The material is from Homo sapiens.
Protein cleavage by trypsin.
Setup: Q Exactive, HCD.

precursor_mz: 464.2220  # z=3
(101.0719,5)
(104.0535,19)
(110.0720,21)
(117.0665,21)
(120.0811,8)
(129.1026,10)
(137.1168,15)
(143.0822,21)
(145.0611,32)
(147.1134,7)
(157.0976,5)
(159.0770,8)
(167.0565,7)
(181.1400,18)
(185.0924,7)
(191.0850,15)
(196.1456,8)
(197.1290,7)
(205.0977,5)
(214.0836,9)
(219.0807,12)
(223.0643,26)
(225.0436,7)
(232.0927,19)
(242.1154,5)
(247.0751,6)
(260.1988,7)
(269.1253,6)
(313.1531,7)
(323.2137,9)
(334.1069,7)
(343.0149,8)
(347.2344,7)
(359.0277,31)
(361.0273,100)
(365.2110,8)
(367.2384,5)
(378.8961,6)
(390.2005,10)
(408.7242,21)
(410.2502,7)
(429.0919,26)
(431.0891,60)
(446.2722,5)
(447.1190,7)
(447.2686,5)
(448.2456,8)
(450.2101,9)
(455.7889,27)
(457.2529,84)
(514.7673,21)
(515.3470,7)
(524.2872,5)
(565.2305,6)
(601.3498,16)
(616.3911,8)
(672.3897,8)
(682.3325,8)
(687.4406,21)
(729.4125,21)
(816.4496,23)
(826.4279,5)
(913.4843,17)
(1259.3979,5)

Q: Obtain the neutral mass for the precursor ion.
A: Subtract 1.00728 from the m/z and multiply the result by 3: 1389.644 Da.

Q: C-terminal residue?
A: Arginine, R.

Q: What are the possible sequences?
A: SGSMDPSGAHPSVR(+6.02) [0.99]

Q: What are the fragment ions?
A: 104.0535 [imm. M], 110.0720 [imm. H], 117.0665 [a2], 145.0611 [b2], 181.1400 [y1], 214.0836 [b3-H2O], 232.0927 [b3], 242.1154 [int. PSG], 313.1531 [int. PSGA], 334.1069 [int. SMD], 365.2110 [y7²⁺], 367.2384 [y3], 408.7242 [y8²⁺], 447.2686 [y4-NH3], 448.2456 [y9-H2O²⁺], 450.2101 [int. PSGAH], 457.2529 [y9²⁺], 514.7673 [y10²⁺], 601.3498 [y5], 672.3897 [y6], 729.4125 [y7], 816.4496 [y8], 913.4843 [y9]

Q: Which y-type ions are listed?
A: y1, y3, y5, y6, y7, y8, y9 and y10.

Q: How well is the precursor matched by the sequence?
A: With a calculated m/z of 464.2207, the error comes to +2.8 ppm.